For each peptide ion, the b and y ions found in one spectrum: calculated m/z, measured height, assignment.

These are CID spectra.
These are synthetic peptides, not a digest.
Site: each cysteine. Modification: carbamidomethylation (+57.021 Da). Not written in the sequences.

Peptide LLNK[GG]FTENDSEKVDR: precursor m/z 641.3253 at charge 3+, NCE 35
#1 m/z 227.175, Int. 13 (b2)
#2 m/z 259.158, Int. 4 (y4^2)
#3 m/z 290.146, Int. 4 (y2)
#4 m/z 341.218, Int. 7 (b3)
#5 m/z 367.196, Int. 20 (y6^2)
#6 m/z 389.214, Int. 9 (y3)
#7 m/z 424.709, Int. 4 (y7^2)
#8 m/z 480.761, Int. 2 (b7^2)
#9 m/z 481.731, Int. 26 (y8^2)
#10 m/z 517.309, Int. 13 (y4)
#11 m/z 537.783, Int. 9 (b8^2)
#12 m/z 546.252, Int. 20 (y9^2)
#13 m/z 583.356, Int. 24 (b4)
#14 m/z 595.296, Int. 6 (b9^2)
#15 m/z 596.776, Int. 70 (y10^2)
#16 m/z 670.310, Int. 69 (y11^2)
#17 m/z 703.333, Int. 2 (b11^2)
#18 m/z 730.425, Int. 15 (b5)
#19 m/z 733.384, Int. 13 (y6)
#20 m/z 767.381, Int. 2 (b12^2)
#21 m/z 791.379, Int. 28 (y12^2)
#22 m/z 816.915, Int. 4 (b13^2)
#23 m/z 831.472, Int. 15 (b6)
#24 m/z 848.411, Int. 100 (y7)
#25 m/z 874.429, Int. 7 (b14^2)
#26 m/z 904.942, Int. 13 (y14^2)
#27 m/z 960.515, Int. 4 (b7)
#28 m/z 962.454, Int. 6 (y8)
#29 m/z 1189.585, Int. 4 (b9)
#30 m/z 1192.544, Int. 2 (y10)
#31 m/z 1339.612, Int. 2 (y11)

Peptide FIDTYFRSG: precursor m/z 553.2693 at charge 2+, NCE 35
#1 m/z 233.624, Int. 37 (y4^2)
#2 m/z 261.160, Int. 22 (b2)
#3 m/z 319.172, Int. 7 (y3)
#4 m/z 376.187, Int. 12 (b3)
#5 m/z 423.193, Int. 1 (y7^2)
#6 m/z 466.241, Int. 42 (y4)
#7 m/z 472.237, Int. 5 (b7^2)
#8 m/z 477.234, Int. 9 (b4)
#9 m/z 515.753, Int. 12 (b8^2)
#10 m/z 629.304, Int. 20 (y5)
#11 m/z 640.298, Int. 13 (b5)
#12 m/z 730.352, Int. 19 (y6)
#13 m/z 787.366, Int. 3 (b6)
#14 m/z 845.379, Int. 100 (y7)
#15 m/z 943.467, Int. 8 (b7)
#16 m/z 958.463, Int. 2 (y8)

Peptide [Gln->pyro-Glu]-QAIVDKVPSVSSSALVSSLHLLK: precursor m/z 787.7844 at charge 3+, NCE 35
#1 m/z 260.197, Int. 8 (y2)
#2 m/z 296.160, Int. 8 (b3)
#3 m/z 312.216, Int. 1 (y5^2)
#4 m/z 355.732, Int. 2 (y6^2)
#5 m/z 373.281, Int. 10 (y3)
#6 m/z 395.229, Int. 15 (b4)
#7 m/z 399.248, Int. 5 (y7^2)
#8 m/z 417.740, Int. 1 (b8^2)
#9 m/z 448.782, Int. 8 (y8^2)
#10 m/z 461.256, Int. 1 (b9^2)
#11 m/z 505.324, Int. 5 (y9^2)
#12 m/z 510.256, Int. 56 (b5)
#13 m/z 540.842, Int. 7 (y10^2)
#14 m/z 554.306, Int. 26 (b11^2)
#15 m/z 584.358, Int. 7 (y11^2)
#16 m/z 597.822, Int. 17 (b12^2)
#17 m/z 623.424, Int. 69 (y5)
#18 m/z 627.874, Int. 10 (y12^2)
#19 m/z 638.351, Int. 13 (b6)
#20 m/z 641.338, Int. 4 (b13^2)
#21 m/z 671.390, Int. 4 (y13^2)
#22 m/z 676.856, Int. 19 (b14^2)
#23 m/z 710.456, Int. 41 (y6)
#24 m/z 720.925, Int. 9 (y14^2)
#25 m/z 733.398, Int. 29 (b15^2)
#26 m/z 737.419, Int. 95 (b7)
#27 m/z 764.441, Int. 15 (y15^2)
#28 m/z 782.933, Int. 1 (b16^2)
#29 m/z 797.488, Int. 97 (y7)
#30 m/z 812.967, Int. 53 (y16^2)
#31 m/z 826.449, Int. 8 (b17^2)
#32 m/z 834.472, Int. 9 (b8)
#33 m/z 862.501, Int. 9 (y17^2)
#34 m/z 869.965, Int. 6 (b18^2)
#35 m/z 896.556, Int. 100 (y8)
#36 m/z 921.504, Int. 8 (b9)
#37 m/z 926.507, Int. 15 (b19^2)
#38 m/z 984.062, Int. 11 (y19^2)
#39 m/z 995.036, Int. 52 (b20^2)
#40 m/z 1009.640, Int. 47 (y9)
#41 m/z 1020.572, Int. 42 (b10)
#42 m/z 1033.596, Int. 5 (y20^2)
#43 m/z 1051.578, Int. 49 (b21^2)
#44 m/z 1080.678, Int. 24 (y10)
#45 m/z 1090.138, Int. 10 (y21^2)
#46 m/z 1107.604, Int. 20 (b11)
#47 m/z 1125.657, Int. 1 (y22^2)
#48 m/z 1167.710, Int. 7 (y11)
#49 m/z 1194.636, Int. 3 (b12)
#50 m/z 1254.742, Int. 5 (y12)
#51 m/z 1281.668, Int. 1 (b13)
#52 m/z 1341.774, Int. 6 (y13)
#53 m/z 1352.706, Int. 17 (b14)
#54 m/z 1465.790, Int. 5 (b15)
#55 m/z 1852.006, Int. 2 (b19)

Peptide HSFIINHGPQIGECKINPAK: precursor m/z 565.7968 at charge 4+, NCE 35
#1 m/z 225.098, Int. 6 (b2)
#2 m/z 271.668, Int. 1 (y5^2)
#3 m/z 315.203, Int. 6 (y3)
#4 m/z 335.716, Int. 2 (y6^2)
#5 m/z 372.167, Int. 18 (b3)
#6 m/z 415.731, Int. 56 (y7^2)
#7 m/z 425.222, Int. 12 (b7^2)
#8 m/z 429.246, Int. 7 (y4)
#9 m/z 452.243, Int. 3 (y12^3)
#10 m/z 453.733, Int. 18 (b8^2)
#11 m/z 471.250, Int. 10 (y13^3)
#12 m/z 480.253, Int. 2 (y8^2)
#13 m/z 485.251, Int. 7 (b4)
#14 m/z 502.259, Int. 2 (b9^2)
#15 m/z 508.763, Int. 5 (y9^2)
#16 m/z 516.937, Int. 17 (y14^3)
#17 m/z 530.921, Int. 2 (b14^3)
#18 m/z 542.330, Int. 17 (y5)
#19 m/z 554.951, Int. 8 (y15^3)
#20 m/z 592.646, Int. 7 (y16^3)
#21 m/z 598.335, Int. 8 (b5)
#22 m/z 611.314, Int. 2 (b16^3)
#23 m/z 622.830, Int. 9 (b11^2)
#24 m/z 629.335, Int. 2 (y11^2)
#25 m/z 630.340, Int. 6 (y17^3)
#26 m/z 649.328, Int. 14 (b17^3)
#27 m/z 651.341, Int. 5 (b12^2)
#28 m/z 670.425, Int. 5 (y6)
#29 m/z 677.861, Int. 53 (y12^2)
#30 m/z 679.363, Int. 23 (y18^3)
#31 m/z 681.679, Int. 8 (b18^3)
#32 m/z 705.358, Int. 32 (b19^3)
#33 m/z 706.372, Int. 100 (y13^2)
#34 m/z 708.374, Int. 46 (y19^3)
#35 m/z 712.378, Int. 22 (b6)
#36 m/z 715.862, Int. 26 (b13^2)
#37 m/z 774.901, Int. 17 (y14^2)
#38 m/z 795.878, Int. 8 (b14^2)
#39 m/z 830.455, Int. 4 (y7)
#40 m/z 831.923, Int. 8 (y15^2)
#41 m/z 849.437, Int. 3 (b7)
#42 m/z 859.925, Int. 2 (b15^2)
#43 m/z 888.465, Int. 5 (y16^2)
#44 m/z 906.458, Int. 1 (b8)
#45 m/z 945.007, Int. 1 (y17^2)
#46 m/z 973.489, Int. 1 (b17^2)
#47 m/z 1016.519, Int. 4 (y9)

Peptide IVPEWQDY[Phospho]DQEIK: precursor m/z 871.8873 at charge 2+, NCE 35
#1 m/z 652.763, Int. 1 (y9^2)
#2 m/z 753.393, Int. 2 (b6)
#3 m/z 765.811, Int. 100 (y11^2)
#4 m/z 815.345, Int. 3 (y12^2)
#5 m/z 990.382, Int. 2 (y7)
#6 m/z 1304.520, Int. 2 (y9)
#7 m/z 1530.615, Int. 2 (y11)

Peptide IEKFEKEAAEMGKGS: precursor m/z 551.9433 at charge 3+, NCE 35
#1 m/z 186.118, Int. 4 (b3^2)
#2 m/z 240.118, Int. 4 (y5^2)
#3 m/z 243.134, Int. 15 (b2)
#4 m/z 291.166, Int. 2 (y3)
#5 m/z 340.158, Int. 1 (y7^2)
#6 m/z 348.188, Int. 11 (y4)
#7 m/z 371.229, Int. 4 (b3)
#8 m/z 388.221, Int. 4 (b6^2)
#9 m/z 440.197, Int. 1 (y9^2)
#10 m/z 452.742, Int. 14 (b7^2)
#11 m/z 479.228, Int. 25 (y5)
#12 m/z 488.261, Int. 10 (b8^2)
#13 m/z 504.245, Int. 9 (y10^2)
#14 m/z 518.297, Int. 9 (b4)
#15 m/z 523.779, Int. 21 (b9^2)
#16 m/z 568.766, Int. 7 (y11^2)
#17 m/z 588.301, Int. 11 (b10^2)
#18 m/z 608.271, Int. 17 (y6)
#19 m/z 642.300, Int. 38 (y12^2)
#20 m/z 647.340, Int. 10 (b5)
#21 m/z 653.821, Int. 11 (b11^2)
#22 m/z 679.308, Int. 19 (y7)
#23 m/z 682.332, Int. 5 (b12^2)
#24 m/z 706.348, Int. 100 (y13^2)
#25 m/z 746.379, Int. 18 (b13^2)
#26 m/z 750.345, Int. 11 (y8)
#27 m/z 770.869, Int. 24 (y14^2)
#28 m/z 774.890, Int. 5 (b14^2)
#29 m/z 775.435, Int. 9 (b6)
#30 m/z 879.388, Int. 4 (y9)
#31 m/z 904.477, Int. 3 (b7)
#32 m/z 975.515, Int. 2 (b8)
#33 m/z 1007.483, Int. 1 (y10)
#34 m/z 1046.552, Int. 2 (b9)
#35 m/z 1175.594, Int. 1 (b10)

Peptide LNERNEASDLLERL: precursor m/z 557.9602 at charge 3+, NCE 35
#1 m/z 228.134, Int. 5 (b2)
#2 m/z 265.668, Int. 2 (y4^2)
#3 m/z 288.203, Int. 7 (y2)
#4 m/z 314.164, Int. 1 (b5^2)
#5 m/z 322.211, Int. 6 (y5^2)
#6 m/z 357.177, Int. 3 (b3)
#7 m/z 378.685, Int. 5 (b6^2)
#8 m/z 379.724, Int. 3 (y6^2)
#9 m/z 414.204, Int. 16 (b7^2)
#10 m/z 417.246, Int. 62 (y3)
#11 m/z 423.240, Int. 9 (y7^2)
#12 m/z 457.720, Int. 13 (b8^2)
#13 m/z 458.759, Int. 7 (y8^2)
#14 m/z 513.278, Int. 7 (b4)
#15 m/z 515.233, Int. 58 (b9^2)
#16 m/z 523.280, Int. 6 (y9^2)
#17 m/z 530.330, Int. 100 (y4)
#18 m/z 571.775, Int. 38 (b10^2)
#19 m/z 627.321, Int. 4 (b5)
#20 m/z 628.318, Int. 19 (b11^2)
#21 m/z 643.414, Int. 24 (y5)
#22 m/z 658.352, Int. 16 (y11^2)
#23 m/z 692.839, Int. 6 (b12^2)
#24 m/z 722.873, Int. 44 (y12^2)
#25 m/z 756.363, Int. 5 (b6)
#26 m/z 758.441, Int. 21 (y6)
#27 m/z 770.889, Int. 43 (b13^2)
#28 m/z 779.895, Int. 20 (y13^2)
#29 m/z 827.401, Int. 11 (b7)
#30 m/z 845.473, Int. 24 (y7)
#31 m/z 914.433, Int. 3 (b8)
#32 m/z 916.510, Int. 4 (y8)
#33 m/z 1029.460, Int. 9 (b9)
#34 m/z 1142.544, Int. 3 (b10)

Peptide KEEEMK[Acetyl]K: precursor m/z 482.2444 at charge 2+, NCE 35
#1 m/z 147.113, Int. 7 (y1)
#2 m/z 258.145, Int. 4 (b2)
#3 m/z 317.218, Int. 14 (y2)
#4 m/z 324.139, Int. 3 (b5^2)
#5 m/z 353.676, Int. 1 (y5^2)
#6 m/z 387.187, Int. 8 (b3)
#7 m/z 409.192, Int. 6 (b6^2)
#8 m/z 418.197, Int. 3 (y6^2)
#9 m/z 448.259, Int. 21 (y3)
#10 m/z 516.230, Int. 9 (b4)
#11 m/z 577.301, Int. 21 (y4)
#12 m/z 647.271, Int. 10 (b5)
#13 m/z 706.344, Int. 66 (y5)
#14 m/z 817.376, Int. 37 (b6)
#15 m/z 835.387, Int. 100 (y6)

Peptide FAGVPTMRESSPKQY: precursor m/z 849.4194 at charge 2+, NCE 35
#1 m/z 276.134, Int. 11 (b3)
#2 m/z 310.140, Int. 5 (y2)
#3 m/z 375.203, Int. 9 (b4)
#4 m/z 438.235, Int. 4 (y3)
#5 m/z 535.287, Int. 25 (y4)
#6 m/z 563.271, Int. 9 (y9^2)
#7 m/z 613.795, Int. 2 (y10^2)
#8 m/z 622.320, Int. 7 (y5)
#9 m/z 630.806, Int. 3 (b12^2)
#10 m/z 662.322, Int. 59 (y11^2)
#11 m/z 694.853, Int. 8 (b13^2)
#12 m/z 704.344, Int. 2 (b7)
#13 m/z 709.352, Int. 6 (y6)
#14 m/z 711.856, Int. 4 (y12^2)
#15 m/z 740.367, Int. 19 (y13^2)
#16 m/z 758.882, Int. 80 (b14^2)
#17 m/z 775.885, Int. 5 (y14^2)
#18 m/z 860.445, Int. 2 (b8)
#19 m/z 989.487, Int. 10 (b9)
#20 m/z 994.495, Int. 5 (y8)
#21 m/z 1076.519, Int. 12 (b10)
#22 m/z 1125.536, Int. 6 (y9)
#23 m/z 1163.551, Int. 58 (b11)
#24 m/z 1226.583, Int. 4 (y10)
#25 m/z 1323.636, Int. 100 (y11)
#26 m/z 1388.699, Int. 27 (b13)

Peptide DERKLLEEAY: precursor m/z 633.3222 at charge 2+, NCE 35
#1 m/z 182.081, Int. 5 (y1)
#2 m/z 245.077, Int. 2 (b2)
#3 m/z 253.118, Int. 6 (y2)
#4 m/z 378.224, Int. 3 (b6^2)
#5 m/z 382.161, Int. 3 (y3)
#6 m/z 401.178, Int. 7 (b3)
#7 m/z 433.237, Int. 2 (y7^2)
#8 m/z 442.745, Int. 12 (b7^2)
#9 m/z 507.267, Int. 23 (b8^2)
#10 m/z 511.203, Int. 43 (y4)
#11 m/z 529.273, Int. 46 (b4)
#12 m/z 542.785, Int. 61 (b9^2)
#13 m/z 575.809, Int. 81 (y9^2)
#14 m/z 624.288, Int. 100 (y5)
#15 m/z 642.357, Int. 4 (b5)
#16 m/z 737.372, Int. 2 (y6)
#17 m/z 755.441, Int. 20 (b6)
#18 m/z 865.467, Int. 2 (y7)
#19 m/z 884.484, Int. 20 (b7)
#20 m/z 1013.526, Int. 7 (b8)
#21 m/z 1084.563, Int. 5 (b9)

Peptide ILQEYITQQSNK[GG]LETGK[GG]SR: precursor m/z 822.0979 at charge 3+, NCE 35
#1 m/z 262.151, Int. 5 (y2)
#2 m/z 331.683, Int. 2 (y5^2)
#3 m/z 355.234, Int. 12 (b3)
#4 m/z 396.204, Int. 3 (y6^2)
#5 m/z 452.746, Int. 7 (y7^2)
#6 m/z 484.277, Int. 16 (b4)
#7 m/z 504.289, Int. 8 (y3)
#8 m/z 561.310, Int. 31 (y4)
#9 m/z 573.815, Int. 21 (y8^2)
#10 m/z 630.836, Int. 20 (y9^2)
#11 m/z 647.340, Int. 22 (b5)
#12 m/z 662.358, Int. 50 (y5)
#13 m/z 674.352, Int. 39 (y10^2)
#14 m/z 738.382, Int. 26 (y11^2)
#15 m/z 760.424, Int. 28 (b6)
#16 m/z 780.904, Int. 26 (b12^2)
#17 m/z 791.401, Int. 55 (y6)
#18 m/z 802.411, Int. 22 (y12^2)
#19 m/z 837.446, Int. 5 (b13^2)
#20 m/z 852.935, Int. 71 (y13^2)
#21 m/z 861.472, Int. 8 (b7)
#22 m/z 901.968, Int. 15 (b14^2)
#23 m/z 904.485, Int. 32 (y7)
#24 m/z 909.477, Int. 86 (y14^2)
#25 m/z 952.492, Int. 10 (b15^2)
#26 m/z 981.002, Int. 4 (b16^2)
#27 m/z 989.530, Int. 16 (b8)
#28 m/z 991.008, Int. 52 (y15^2)
#29 m/z 1055.530, Int. 59 (y16^2)
#30 m/z 1102.071, Int. 9 (b17^2)
#31 m/z 1117.589, Int. 9 (b9)
#32 m/z 1119.559, Int. 100 (y17^2)
#33 m/z 1145.587, Int. 7 (b18^2)
#34 m/z 1146.623, Int. 4 (y8)
#35 m/z 1176.101, Int. 5 (y18^2)
#36 m/z 1204.621, Int. 5 (b10)
#37 m/z 1260.666, Int. 1 (y9)
#38 m/z 1318.664, Int. 3 (b11)
#39 m/z 1347.698, Int. 2 (y10)
#40 m/z 1560.802, Int. 2 (b12)